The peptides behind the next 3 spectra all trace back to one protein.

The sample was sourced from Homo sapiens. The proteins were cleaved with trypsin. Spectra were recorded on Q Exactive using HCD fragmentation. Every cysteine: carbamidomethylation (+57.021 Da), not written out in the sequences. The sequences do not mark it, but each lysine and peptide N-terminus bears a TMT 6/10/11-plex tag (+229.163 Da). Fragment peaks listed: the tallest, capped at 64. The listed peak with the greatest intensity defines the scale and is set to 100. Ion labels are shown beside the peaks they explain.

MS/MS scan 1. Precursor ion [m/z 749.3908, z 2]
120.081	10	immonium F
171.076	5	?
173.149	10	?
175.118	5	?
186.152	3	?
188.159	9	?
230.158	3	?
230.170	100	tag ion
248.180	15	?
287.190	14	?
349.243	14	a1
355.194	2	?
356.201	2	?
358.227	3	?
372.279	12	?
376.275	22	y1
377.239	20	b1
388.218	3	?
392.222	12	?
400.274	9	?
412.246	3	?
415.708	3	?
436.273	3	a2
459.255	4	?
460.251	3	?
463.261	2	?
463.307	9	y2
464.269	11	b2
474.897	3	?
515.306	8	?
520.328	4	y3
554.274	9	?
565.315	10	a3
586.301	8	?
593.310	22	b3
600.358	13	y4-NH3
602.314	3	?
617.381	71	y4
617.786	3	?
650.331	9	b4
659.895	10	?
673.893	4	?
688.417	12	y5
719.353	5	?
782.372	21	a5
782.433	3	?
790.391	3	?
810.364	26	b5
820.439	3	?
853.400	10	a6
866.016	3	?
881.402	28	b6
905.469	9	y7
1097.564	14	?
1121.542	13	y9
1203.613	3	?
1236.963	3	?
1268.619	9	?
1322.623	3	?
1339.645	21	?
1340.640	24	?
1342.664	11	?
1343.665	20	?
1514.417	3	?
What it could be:
1. FSEGCAPGSK [99%]

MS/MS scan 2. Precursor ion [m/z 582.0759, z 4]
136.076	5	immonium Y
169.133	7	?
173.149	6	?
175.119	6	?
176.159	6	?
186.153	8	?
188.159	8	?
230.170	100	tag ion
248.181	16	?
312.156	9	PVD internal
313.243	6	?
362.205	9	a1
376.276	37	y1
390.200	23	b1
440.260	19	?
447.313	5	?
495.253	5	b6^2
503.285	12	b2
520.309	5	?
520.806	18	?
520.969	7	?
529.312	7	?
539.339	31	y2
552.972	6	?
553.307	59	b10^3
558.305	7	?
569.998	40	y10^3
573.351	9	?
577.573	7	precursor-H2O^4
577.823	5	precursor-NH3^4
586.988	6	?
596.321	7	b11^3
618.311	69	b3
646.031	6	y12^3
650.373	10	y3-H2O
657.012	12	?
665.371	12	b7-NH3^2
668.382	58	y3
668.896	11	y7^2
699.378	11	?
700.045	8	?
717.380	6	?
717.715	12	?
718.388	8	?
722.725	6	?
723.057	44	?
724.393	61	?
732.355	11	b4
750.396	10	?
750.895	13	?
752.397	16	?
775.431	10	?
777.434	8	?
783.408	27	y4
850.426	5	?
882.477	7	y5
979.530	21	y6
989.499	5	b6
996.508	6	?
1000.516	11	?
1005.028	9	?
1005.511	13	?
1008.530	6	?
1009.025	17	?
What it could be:
1. CLDNTRKPVDEYK [99%]

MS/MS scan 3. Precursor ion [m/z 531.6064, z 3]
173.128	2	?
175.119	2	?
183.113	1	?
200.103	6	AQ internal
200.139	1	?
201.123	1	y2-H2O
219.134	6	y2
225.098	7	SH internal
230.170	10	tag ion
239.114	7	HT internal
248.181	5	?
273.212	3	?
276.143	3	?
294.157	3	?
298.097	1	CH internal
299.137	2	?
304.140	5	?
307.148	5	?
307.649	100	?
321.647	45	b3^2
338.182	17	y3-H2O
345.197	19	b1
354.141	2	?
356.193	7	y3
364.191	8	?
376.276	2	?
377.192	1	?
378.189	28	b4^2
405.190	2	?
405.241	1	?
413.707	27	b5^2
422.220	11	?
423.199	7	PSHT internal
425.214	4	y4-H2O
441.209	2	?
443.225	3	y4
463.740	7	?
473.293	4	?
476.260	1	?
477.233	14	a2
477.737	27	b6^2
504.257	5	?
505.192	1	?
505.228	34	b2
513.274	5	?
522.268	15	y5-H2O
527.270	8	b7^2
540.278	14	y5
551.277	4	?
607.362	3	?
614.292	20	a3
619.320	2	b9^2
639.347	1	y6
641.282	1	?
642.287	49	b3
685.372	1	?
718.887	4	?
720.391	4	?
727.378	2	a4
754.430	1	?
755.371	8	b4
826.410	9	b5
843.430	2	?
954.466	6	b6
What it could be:
1. DCHLAQVPSHTV [99%]

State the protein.
Serotransferrin (TF, P02787).

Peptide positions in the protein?
CLDNTRKPVDEYK (246-258), DCHLAQVPSHTV (259-270), FSEGCAPGSK (499-508).

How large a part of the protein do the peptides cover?
Covered residues: 35/698 (5%).